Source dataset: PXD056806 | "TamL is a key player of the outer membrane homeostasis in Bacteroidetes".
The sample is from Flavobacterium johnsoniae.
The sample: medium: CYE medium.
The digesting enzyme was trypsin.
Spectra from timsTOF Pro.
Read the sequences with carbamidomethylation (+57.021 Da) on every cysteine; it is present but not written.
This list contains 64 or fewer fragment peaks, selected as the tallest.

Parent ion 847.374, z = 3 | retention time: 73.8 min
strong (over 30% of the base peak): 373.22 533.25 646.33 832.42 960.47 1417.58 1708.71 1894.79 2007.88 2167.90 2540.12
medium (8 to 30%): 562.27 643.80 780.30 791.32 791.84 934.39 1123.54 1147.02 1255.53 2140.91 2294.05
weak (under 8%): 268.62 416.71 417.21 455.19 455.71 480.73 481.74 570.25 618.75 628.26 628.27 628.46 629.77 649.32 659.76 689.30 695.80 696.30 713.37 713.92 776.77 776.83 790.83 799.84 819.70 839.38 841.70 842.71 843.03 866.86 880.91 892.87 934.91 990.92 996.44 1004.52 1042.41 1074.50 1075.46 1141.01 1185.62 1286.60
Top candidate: SCFDNRPYVDYYQWLCPTR - 99%
PTMs: only the fixed ones
Calculated mass: 2539.1049 Da
Backbone bonds with an ion: 10 of 18
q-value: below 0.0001
Protein: DUF4015 domain-containing protein (BKM63_11285, A0A1J7BUD5)
Residues whose order the peaks leave open: S1-C2, F3-R6, P7-V9, P17-R19
Marked peaks: {"y3": 373.22, "y6 2+": 416.71, "y4": 533.25, "y8 2+": 562.27, "b9 2+": 570.25, "b10-H2O 2+": 618.75, "y9 2+": 643.80, "y5": 646.33, "b12 2+": 790.83, "y6": 832.42, "p-NH3 3+": 841.70, "y13 2+": 880.91, "y7": 960.47, "b16-H2O 2+": 1075.46, "y8": 1123.54, "y17 2+": 1147.02, "y9": 1286.60, "b11": 1417.58, "b13": 1708.71, "b14": 1894.79, "b15": 2007.88, "b16": 2167.90, "p": 2540.12}